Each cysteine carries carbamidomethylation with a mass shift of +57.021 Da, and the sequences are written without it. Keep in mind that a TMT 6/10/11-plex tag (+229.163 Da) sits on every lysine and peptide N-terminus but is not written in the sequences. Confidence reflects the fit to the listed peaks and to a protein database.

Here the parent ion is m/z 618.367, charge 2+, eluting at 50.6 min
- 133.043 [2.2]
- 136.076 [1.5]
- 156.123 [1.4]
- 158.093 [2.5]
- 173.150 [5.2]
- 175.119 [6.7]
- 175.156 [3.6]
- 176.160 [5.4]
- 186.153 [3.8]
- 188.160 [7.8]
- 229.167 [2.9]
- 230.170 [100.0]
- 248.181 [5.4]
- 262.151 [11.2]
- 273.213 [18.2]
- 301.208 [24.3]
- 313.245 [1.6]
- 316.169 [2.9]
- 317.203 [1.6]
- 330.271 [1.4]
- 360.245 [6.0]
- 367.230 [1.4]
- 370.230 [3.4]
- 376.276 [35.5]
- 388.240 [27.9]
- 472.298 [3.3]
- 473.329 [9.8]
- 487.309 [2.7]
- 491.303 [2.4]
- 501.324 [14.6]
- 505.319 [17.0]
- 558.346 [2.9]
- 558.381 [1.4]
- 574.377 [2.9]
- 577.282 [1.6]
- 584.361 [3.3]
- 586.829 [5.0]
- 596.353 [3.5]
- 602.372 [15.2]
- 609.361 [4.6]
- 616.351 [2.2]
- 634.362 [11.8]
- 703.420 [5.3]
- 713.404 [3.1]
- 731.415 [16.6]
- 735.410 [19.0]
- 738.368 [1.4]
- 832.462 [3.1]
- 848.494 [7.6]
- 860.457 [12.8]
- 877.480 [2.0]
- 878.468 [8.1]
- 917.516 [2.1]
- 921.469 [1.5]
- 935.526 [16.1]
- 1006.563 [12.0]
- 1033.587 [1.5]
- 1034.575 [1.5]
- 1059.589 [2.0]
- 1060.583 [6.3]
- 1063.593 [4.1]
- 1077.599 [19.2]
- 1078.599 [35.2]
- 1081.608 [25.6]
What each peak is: 376.276 y(1) +K | 505.319 y(2) +E | 634.362 y(3) +E | 735.410 y(4) +T | 848.494 y(5) +L | 935.526 y(6) +S | 301.208 b(1) +A | 388.240 b(2) +S | 501.324 b(3) +L | 602.372 b(4) +T | 731.415 b(5) +E | 860.457 b(6) +E | 487.309 y(2)-H2O | 616.351 y(3)-H2O | 917.516 y(6)-H2O | 370.230 b(2)-H2O | 584.361 b(4)-H2O | 713.404 b(5)-H2O | 273.213 a(1) | 360.245 a(2) | 473.329 a(3) | 574.377 a(4) | 703.420 a(5) | 832.462 a(6) | 609.361 precursor-H2O++ | 230.170 tag ion
Top candidate: ASLTEEK
Confidence: 0.99
Elemental formula: C48[13C]8H96N10[15N]2O18
Share of listed intensity explained: 65%
Backbone bonds with an ion: 6 of 6
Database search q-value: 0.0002

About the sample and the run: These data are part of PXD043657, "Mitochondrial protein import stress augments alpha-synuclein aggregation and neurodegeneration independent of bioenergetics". This one is from Mus musculus. Sample conditions: material: spinal cord, Triton X-100 insoluble fraction; extract: 0.5% Triton X-100 insoluble fraction. The protein sample was treated with trypsin for digestion. The instrument in this experiment was Orbitrap Fusion Lumos.